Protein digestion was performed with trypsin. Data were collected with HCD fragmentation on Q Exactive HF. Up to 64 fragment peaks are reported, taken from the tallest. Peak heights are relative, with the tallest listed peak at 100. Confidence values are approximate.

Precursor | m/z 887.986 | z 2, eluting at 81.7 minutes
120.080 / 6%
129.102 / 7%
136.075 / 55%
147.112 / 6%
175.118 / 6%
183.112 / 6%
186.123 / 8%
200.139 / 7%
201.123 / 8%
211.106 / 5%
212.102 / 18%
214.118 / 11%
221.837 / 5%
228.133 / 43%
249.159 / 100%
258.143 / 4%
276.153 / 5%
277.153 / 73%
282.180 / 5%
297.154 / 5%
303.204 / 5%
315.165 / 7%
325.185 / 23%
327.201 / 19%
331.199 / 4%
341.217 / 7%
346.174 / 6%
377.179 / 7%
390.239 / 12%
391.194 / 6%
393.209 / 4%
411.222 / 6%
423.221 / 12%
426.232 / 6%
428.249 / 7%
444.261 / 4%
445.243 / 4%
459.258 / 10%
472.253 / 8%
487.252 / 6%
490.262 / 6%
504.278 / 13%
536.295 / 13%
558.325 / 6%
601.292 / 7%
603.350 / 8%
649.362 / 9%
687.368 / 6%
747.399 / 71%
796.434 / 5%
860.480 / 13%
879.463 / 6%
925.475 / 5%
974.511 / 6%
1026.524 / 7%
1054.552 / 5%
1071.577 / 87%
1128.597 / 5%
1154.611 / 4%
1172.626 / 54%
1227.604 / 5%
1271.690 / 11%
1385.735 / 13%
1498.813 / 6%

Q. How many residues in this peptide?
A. 15 amino acid residues.

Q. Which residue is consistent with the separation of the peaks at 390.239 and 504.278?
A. That is a gap of 114.039, so it matches asparagine (N) (residue mass 114.043).

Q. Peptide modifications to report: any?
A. No reportable modification.

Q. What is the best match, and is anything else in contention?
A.
1. YILNVTPNLPNLFEK: 99%

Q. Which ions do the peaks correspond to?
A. 147.112 [y1]; 276.153 [y2]; 423.221 [y3]; 747.399 [y6]; 860.480 [y7]; 1071.577 [y9]; 536.295 [y9 2+]; 1172.626 [y10]; 1271.690 [y11]; 1385.735 [y12]; 1498.813 [y13]; 277.153 [b2]; 390.239 [b3]; 504.278 [b4]; 603.350 [b5]; 129.102 [y1-H2O]; 258.143 [y2-H2O]; 1054.552 [y9-NH3]; 1154.611 [y10-H2O]; 487.252 [b4-NH3]; 687.368 [b6-NH3]; 249.159 [a2]; 183.112 [internal-VT-H2O]; 186.123 [internal-NV-CO]; 200.139 [internal-LN-CO]; 201.123 [internal-VT]; 212.102 [internal-PN]; 214.118 [internal-NV]; 228.133 [internal-LN]; 297.154 [internal-NVT-H2O]; 315.165 [internal-NVT]; 325.185 [internal-PNL]; 327.201 [internal-LNV]; 341.217 [internal-ILN]; 426.232 [internal-TPNL]; 428.249 [internal-LNVT]; 472.253 [internal-PNLF]; 601.292 [internal-PNLFE]; 649.362 [internal-PNLPNL]; 120.080 [imm. F]; 136.075 [imm. Y]

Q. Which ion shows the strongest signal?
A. m/z 249.159 is identified as a2, representing the first 2 residues (YI), charge 1+, minus CO.

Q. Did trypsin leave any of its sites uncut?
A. Missed cleavages: none.